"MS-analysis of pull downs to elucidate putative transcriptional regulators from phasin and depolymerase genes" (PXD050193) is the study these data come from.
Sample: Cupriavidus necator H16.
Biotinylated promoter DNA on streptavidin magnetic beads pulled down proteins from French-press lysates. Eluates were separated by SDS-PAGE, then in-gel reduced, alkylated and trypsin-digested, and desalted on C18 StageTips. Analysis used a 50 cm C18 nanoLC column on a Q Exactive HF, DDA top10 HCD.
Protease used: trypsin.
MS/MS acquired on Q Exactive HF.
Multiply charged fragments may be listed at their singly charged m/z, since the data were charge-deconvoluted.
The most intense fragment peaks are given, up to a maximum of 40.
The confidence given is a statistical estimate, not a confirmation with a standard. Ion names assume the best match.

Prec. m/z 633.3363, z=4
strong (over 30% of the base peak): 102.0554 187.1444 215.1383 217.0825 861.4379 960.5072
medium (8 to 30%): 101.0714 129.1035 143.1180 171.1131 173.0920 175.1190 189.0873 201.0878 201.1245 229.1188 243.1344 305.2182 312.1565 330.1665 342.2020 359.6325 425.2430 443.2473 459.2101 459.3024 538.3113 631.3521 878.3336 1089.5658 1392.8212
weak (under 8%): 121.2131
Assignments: y1 175.1190; y4 459.3024; y6 631.3521; y8 861.4379; y9 960.5072; y10 1089.5658; b2 215.1383; b4 443.2473; b4-H2O 425.2430; a2 187.1444; VA-CO internal 143.1180; VA internal 171.1131; AE-CO internal 173.0920; ES-CO internal 189.0873; AE internal 201.0878; IS internal 201.1245; ES internal 217.0825; ID internal 229.1188; EL internal 243.1344; ISE-H2O internal 312.1565; ISE internal 330.1665; LID internal 342.2020; SELE internal 459.2101; immonium E 102.0554
Ranked matches:
* TLIDLVAESGISELEVTEGDGKVR (confidence 90%)
Mods: none
Chemical formula: C108H184N28O41
Theoretical neutral mass: 2529.3174 Da
Precursor error: -0.5 ppm
Bond coverage: 8 of 23
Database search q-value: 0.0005
From protein: Biotin carboxyl carrier protein of acetyl-CoA carboxylase (accB, Q0K6X5)
Position in protein: 8-31
Precursor neutral mass: 2529.316 Da
Order not fixed by the main ion series: T1-L2, I3-D4, L5-L14, T17-E18, G19-D20, G21-V23